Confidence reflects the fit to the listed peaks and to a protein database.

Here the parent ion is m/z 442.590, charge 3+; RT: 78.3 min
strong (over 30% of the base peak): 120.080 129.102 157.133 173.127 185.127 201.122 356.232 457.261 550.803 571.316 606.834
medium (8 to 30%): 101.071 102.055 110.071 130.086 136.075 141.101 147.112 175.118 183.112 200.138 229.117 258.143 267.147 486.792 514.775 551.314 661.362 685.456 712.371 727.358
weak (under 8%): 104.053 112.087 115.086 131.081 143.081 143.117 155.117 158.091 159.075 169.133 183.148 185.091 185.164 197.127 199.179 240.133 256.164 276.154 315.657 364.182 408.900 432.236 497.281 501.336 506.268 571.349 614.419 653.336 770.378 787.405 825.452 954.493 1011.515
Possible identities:
  IALDSDLRPLGR	secure
Calculated mass: 1324.7463 Da
Explained intensity: 38%
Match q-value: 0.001
Source protein: Survival of motor neuron-related-splicing factor 30 (TDRD3, A0A671XV42)
Species: Sparus aurata
Residues whose order the peaks leave open: S5-D6, L7-G11
Assignments: imm. R-NH3 = 112.087, a2+ = 157.133, y1-NH3+ = 158.091, y1+ = 175.118, b2+ = 185.127, y6++ = 356.232, y8++ = 457.261, y9++ = 514.775, y10++ = 571.316, y11++ = 606.834, y9-NH3+ = 1011.515

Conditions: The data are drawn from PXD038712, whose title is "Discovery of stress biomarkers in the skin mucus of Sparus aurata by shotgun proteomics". The sample was taken from Sparus aurata. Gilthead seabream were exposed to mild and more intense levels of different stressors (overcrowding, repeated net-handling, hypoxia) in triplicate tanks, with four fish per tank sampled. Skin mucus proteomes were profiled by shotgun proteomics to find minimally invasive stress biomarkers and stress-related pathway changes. The sample: material: skin mucus; treatment: hypoxia. Enzyme used for proteolysis: trypsin. Instrument | Q Exactive.